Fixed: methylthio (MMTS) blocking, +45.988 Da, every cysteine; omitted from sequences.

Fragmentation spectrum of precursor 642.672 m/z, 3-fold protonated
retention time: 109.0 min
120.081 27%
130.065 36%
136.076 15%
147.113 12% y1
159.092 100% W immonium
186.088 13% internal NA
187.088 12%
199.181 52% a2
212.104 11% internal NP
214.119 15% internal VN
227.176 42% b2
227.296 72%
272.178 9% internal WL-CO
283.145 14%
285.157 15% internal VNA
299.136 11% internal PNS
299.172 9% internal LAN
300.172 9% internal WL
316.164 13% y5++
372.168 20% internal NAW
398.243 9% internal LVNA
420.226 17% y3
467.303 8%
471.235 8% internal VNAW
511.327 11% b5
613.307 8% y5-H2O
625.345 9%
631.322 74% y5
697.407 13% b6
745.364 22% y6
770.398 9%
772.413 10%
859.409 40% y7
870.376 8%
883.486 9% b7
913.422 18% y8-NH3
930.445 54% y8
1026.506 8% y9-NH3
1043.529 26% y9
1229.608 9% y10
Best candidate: ILVNAWWLANNPNSWK
Confidence in the match: 99%
Close rivals: none in contention
Mods: none; Theoretical neutral mass: 1924.9948 Da; Intensity explained: 75%; Cleavages seen: 10 of 15

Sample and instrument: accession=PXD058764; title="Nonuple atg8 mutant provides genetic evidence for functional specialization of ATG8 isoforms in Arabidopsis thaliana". The sample was prepared from Arabidopsis thaliana. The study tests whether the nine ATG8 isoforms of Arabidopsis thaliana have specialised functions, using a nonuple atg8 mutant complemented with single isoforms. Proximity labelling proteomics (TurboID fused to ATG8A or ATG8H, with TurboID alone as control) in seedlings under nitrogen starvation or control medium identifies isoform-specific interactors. Conditions of this sample: strain: Col-0; material: seedlings, 7-day-old; extract: streptavidin pull-down of biotinylated proteins, on-bead trypsin digest. Peptides were produced with trypsin as the protease. Spectra were acquired by HCD fragmentation; the instrument was Orbitrap Exploris 480.